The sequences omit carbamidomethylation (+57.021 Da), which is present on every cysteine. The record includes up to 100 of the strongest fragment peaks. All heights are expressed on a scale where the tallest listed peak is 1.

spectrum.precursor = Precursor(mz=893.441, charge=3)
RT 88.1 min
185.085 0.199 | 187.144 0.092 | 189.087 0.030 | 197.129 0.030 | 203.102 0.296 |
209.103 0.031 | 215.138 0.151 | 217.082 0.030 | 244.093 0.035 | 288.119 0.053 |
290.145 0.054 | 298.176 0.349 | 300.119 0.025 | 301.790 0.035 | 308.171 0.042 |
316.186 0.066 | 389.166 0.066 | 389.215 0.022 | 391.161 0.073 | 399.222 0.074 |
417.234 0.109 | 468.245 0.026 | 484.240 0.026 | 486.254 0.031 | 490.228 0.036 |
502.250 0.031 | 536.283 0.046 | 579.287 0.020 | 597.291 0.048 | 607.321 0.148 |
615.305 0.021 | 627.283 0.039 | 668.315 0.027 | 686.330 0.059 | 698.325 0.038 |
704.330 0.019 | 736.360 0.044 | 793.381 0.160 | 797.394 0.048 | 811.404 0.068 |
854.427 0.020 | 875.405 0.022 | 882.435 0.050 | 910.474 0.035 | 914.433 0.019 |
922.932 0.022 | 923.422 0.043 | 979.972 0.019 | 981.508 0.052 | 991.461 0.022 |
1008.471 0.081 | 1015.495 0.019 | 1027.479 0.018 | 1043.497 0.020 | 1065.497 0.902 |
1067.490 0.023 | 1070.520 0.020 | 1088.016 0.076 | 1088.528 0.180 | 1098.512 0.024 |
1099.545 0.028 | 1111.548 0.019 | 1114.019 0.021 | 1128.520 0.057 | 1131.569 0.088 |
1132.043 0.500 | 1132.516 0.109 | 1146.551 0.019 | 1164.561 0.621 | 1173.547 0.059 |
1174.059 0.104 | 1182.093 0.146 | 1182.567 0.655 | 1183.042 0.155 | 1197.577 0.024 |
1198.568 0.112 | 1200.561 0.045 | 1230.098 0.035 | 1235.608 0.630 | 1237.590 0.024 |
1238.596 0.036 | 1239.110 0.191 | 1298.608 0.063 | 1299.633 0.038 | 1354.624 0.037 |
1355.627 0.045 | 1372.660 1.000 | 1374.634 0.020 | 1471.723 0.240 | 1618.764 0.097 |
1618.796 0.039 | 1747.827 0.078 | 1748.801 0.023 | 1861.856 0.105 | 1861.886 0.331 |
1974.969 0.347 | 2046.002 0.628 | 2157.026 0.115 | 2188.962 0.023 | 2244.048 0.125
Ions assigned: internal-TI-CO = 187.144; internal-TS = 189.087; internal-TI-H2O = 197.129; b2 = 203.102; internal-HA = 209.103; internal-TI = 215.138; internal-SE = 217.082; internal-NE = 244.093; internal-SEA = 288.119; y2 = 290.145; b3-H2O = 298.176; internal-VHA = 308.171; b3 = 316.186; internal-TSEA = 389.166; y3 = 389.215; internal-NEF = 391.161; b4-H2O = 399.222; b4 = 417.234; b5-H2O = 486.254; internal-NEFV = 490.228; y4 = 536.283; y5 = 607.321; b6-H2O = 615.305; b7-H2O = 686.330; y6 = 736.360; y7 = 793.381; b9-NH3 = 914.433; y17-NH3^2 = 922.932; y9-NH3 = 991.461; y9 = 1008.471; b20-H2O^2 = 1027.479; b10-NH3 = 1043.497; y10 = 1065.497; y20^2 = 1088.016; y11-H2O = 1146.551; y11 = 1164.561; y22-NH3^2 = 1173.547; y22-NH3^2 isotope = 1174.059; y23-NH3^2 = 1230.098; y12 = 1235.608; y23^2 = 1238.596; y13-NH3 = 1355.627; y13 = 1372.660; y14 = 1471.723; y15 = 1618.796; y16 = 1747.827; y17 = 1861.886; y18 = 1974.969; y19 = 2046.002; y20-H2O = 2157.026; y21-H2O = 2244.048
Rank 1: TTITSEAINEFVHAVGNTGEAFVDR
Estimated confidence: 99%
Also possible: n/a
Modified residues: none
Molecular formula: C116H180N32O41
Theoretical neutral mass: 2677.2984 Da
Bond coverage: 21 of 24
Taxon: Sordaria macrospora

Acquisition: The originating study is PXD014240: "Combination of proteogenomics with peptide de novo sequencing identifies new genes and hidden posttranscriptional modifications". organism=Sordaria macrospora. Recorded for this sample: strain: R19027 (wild type); genotype: wild type; genome: PRJNA391581; material: mycelium; time: 7 days; medium: BMM liquid medium; method: trypsin digestion, pH 8. The proteins underwent trypsin digestion.